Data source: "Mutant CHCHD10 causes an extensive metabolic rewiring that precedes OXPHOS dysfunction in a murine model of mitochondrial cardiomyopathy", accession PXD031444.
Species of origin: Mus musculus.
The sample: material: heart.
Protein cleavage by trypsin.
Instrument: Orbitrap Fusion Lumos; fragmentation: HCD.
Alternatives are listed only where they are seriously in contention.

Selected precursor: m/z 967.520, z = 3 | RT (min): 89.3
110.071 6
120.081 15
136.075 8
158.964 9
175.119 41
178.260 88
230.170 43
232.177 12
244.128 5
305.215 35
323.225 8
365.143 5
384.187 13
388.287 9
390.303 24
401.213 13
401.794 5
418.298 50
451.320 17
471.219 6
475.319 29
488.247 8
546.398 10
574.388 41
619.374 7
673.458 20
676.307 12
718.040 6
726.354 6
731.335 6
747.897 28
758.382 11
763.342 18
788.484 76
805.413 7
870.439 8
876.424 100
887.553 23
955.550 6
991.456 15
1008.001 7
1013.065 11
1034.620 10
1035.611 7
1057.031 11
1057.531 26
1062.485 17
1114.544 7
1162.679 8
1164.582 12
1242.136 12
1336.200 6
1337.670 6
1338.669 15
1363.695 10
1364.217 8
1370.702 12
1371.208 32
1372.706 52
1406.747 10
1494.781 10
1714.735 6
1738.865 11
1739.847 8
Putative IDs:
- [TMTpro]-LGVVDVFQEDK[TMTpro]ADLSGMSPER 99%
Elemental formula: C114[13C]14H208N28[15N]4O41S; Share of listed intensity explained: 63%; Taxon: Mus musculus; Observed mass: 2899.538 Da; Stretches of unproven order: G16-M17, P19-E20
Identified fragments: 120.081 -> imm F, 175.119 -> y1, 305.215 -> whole tag, 384.187 -> y3-17, 390.303 -> a1, 401.213 -> y3, 418.298 -> b1, 471.219 -> y4-17, 475.319 -> b2, 488.247 -> y4, 546.398 -> a3, 574.388 -> b3, 619.374 -> int DK[TMTpro]A, 673.458 -> b4, 676.307 -> y6, 747.897 -> y11^2, 763.342 -> y7, 788.484 -> b5, 805.413 -> y12^2, 876.424 -> y8, 887.553 -> b6, 955.550 -> b12^2, 991.456 -> y9, 1013.065 -> b13^2, 1034.620 -> b7, 1057.031 -> y16^2, 1057.531 -> y16^2 isotope, 1062.485 -> y10, 1114.544 -> y17^2, 1162.679 -> b8, 1242.136 -> y20^2, 1406.747 -> b10, 1494.781 -> y11, 1738.865 -> y13